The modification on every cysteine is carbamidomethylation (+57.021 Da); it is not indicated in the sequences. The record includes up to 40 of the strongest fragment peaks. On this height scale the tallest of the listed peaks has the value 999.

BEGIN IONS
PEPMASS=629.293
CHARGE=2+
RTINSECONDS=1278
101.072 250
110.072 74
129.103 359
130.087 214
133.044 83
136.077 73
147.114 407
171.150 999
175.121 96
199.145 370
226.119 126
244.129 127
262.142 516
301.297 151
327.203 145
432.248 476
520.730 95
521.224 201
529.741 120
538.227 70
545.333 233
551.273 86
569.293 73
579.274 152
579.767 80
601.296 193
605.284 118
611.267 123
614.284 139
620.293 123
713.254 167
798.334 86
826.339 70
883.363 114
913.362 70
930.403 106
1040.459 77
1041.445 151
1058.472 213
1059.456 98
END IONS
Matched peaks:
147.11: y1+ +K
262.14: y2+ +D
432.25: y4+ +GL
545.33: y5+ +L
199.15: b2+ +VV
327.20: b3+ +Q
713.25: b6+ +CSD(al)
826.34: b7+ +L
883.36: b8+ +G
129.10: y1-H2O+
130.09: y1-NH3+
244.13: y2-H2O+
521.22: y9-H2O++
171.15: a2+
620.29: precursor-H2O++
101.07: immonium Q
133.04: immonium C(cam)
Proposed sequence: VVQCSDLGLDK + an aluminium ion in place of three protons (+23.958 Da) (site open)
How sure: fairly high, 90%
Protein: Decorin (DCN, P07585) | Neutral mass: 1256.571 Da

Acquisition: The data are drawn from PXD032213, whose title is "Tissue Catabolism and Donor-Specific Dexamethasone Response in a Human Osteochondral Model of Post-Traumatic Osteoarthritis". The material is from Homo sapiens. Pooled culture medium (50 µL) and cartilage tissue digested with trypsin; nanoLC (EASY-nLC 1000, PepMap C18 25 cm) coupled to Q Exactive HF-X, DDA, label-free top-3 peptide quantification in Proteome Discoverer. Conditions of this sample: material: explant culture medium; clinical group: normal (Collins grade 0-1); treatment: mechanical injury + TNF-alpha/IL-6/sIL-6R; dose: 60% strain impact; 25 ng/mL TNF-alpha + 50 ng/mL IL-6 + 250 ng/mL sIL-6R; time: pooled medium days 3-21; medium: low-glucose phenol red-free DMEM. Digested with trypsin. MS/MS on Q Exactive HF-X, fragmentation by HCD.